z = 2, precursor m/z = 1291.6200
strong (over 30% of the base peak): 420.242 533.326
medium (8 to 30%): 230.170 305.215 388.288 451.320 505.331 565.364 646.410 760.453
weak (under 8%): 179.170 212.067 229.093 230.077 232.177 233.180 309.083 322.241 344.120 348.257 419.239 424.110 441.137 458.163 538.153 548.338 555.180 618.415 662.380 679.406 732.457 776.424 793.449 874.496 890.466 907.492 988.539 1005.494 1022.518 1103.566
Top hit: (+304.21)-DIINNNDNNNDDNNNNK(+304.21) (prob. 99%)
Mods: a TMTpro tag on the N-terminus and a TMTpro tag on K17; Calculated mass: 2581.2250 Da; Intensity explained: 82%; Bonds covered: 13 of 16; From protein: Vacuolar protein sorting-associated protein 35 (PF3D7_1110500, Q8IIQ6); Protein positions: 396-412; Precursor neutral mass: 2581.225 Da; Order not shown by the fragments: N8-D11
Peak annotations: 451.32 y1 +K(+304.21) | 565.36 y2 +N | 679.41 y3 +N | 793.45 y4 +N | 907.49 y5 +N | 1022.52 y6 +D | 420.24 b1 +(+304.21)-D | 533.33 b2 +I | 646.41 b3 +I | 760.45 b4 +N | 874.50 b5 +N | 988.54 b6 +N | 1103.57 b7 +D | 548.34 y2-NH3 | 662.38 y3-NH3 | 776.42 y4-NH3 | 890.47 y5-NH3 | 1005.49 y6-NH3 | 505.33 a2 | 618.42 a3 | 732.46 a4 | 229.09 internal NN | 230.08 internal ND | 344.12 internal NND | 458.16 internal NNND | 305.22 tag ion

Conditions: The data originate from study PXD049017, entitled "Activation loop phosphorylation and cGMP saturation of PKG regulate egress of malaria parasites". Source organism: Plasmodium falciparum 3D7. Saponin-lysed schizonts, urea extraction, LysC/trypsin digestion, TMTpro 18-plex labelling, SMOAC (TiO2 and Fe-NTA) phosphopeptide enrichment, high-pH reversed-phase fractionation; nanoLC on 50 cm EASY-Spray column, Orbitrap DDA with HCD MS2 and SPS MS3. The sample: strain: 3D7; material: schizonts; treatment: compound 2 for 2 h then washout for 15 min; extract: phosphopeptides (SMOAC TiO2 and Fe-NTA), high pH reversed-phase fraction; tmt mix: PKG-GFP control, pkg T695A and pkg T695E lines (rapamycin treated), 3 biological x 2 technical replicates; fraction: 4. The digestion used trypsin. For these measurements the instrument was Orbitrap Eclipse and fragmentation was done by HCD.